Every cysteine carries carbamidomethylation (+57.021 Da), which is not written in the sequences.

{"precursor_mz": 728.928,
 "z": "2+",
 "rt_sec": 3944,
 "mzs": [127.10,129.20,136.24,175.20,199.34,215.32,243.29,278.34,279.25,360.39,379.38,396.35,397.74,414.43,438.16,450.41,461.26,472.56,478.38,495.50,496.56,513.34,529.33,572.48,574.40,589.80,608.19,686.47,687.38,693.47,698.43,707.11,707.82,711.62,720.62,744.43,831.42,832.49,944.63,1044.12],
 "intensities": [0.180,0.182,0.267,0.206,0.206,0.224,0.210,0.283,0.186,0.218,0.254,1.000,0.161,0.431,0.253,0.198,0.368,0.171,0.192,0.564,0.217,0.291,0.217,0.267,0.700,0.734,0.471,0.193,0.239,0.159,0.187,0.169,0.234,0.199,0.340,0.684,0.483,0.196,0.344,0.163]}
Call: EIK[+43.0058]VISGILTQGR (high)
Modifications: carbamylation on K3
Formula: C63H113N19O20
Share of listed intensity explained: 56%
Order not fixed by the main ion series: E1-I2, Q11-G12
Peak identities:
| m/z | ion |
|---|---|
| 175.20 | y1 |
| 215.32 | a2 |
| 243.29 | b2 |
| 360.39 | y3 |
| 396.35 | b3-H2O |
| 414.43 | b3 |
| 461.26 | y4 |
| 495.50 | b4-H2O |
| 496.56 | b4-H2O M+1 |
| 513.34 | b4 |
| 574.40 | y5 |
| 608.19 | y11²⁺ |
| 687.38 | y6 |
| 744.43 | y7 |
| 831.42 | y8 |
| 832.49 | y8 M+1 |
| 944.63 | y9 |

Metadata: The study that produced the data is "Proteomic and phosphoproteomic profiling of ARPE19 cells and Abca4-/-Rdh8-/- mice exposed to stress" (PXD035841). The study covers Homo sapiens and Mus musculus. Experimental condition: genotype: Abca4-/-Rdh8-/- double knockout; material: retina. Digestion of the proteins employed trypsin. MS/MS on Orbitrap Fusion Lumos, fragmentation by HCD. Fragment masses are of low resolution, good to about 0.5 m/z.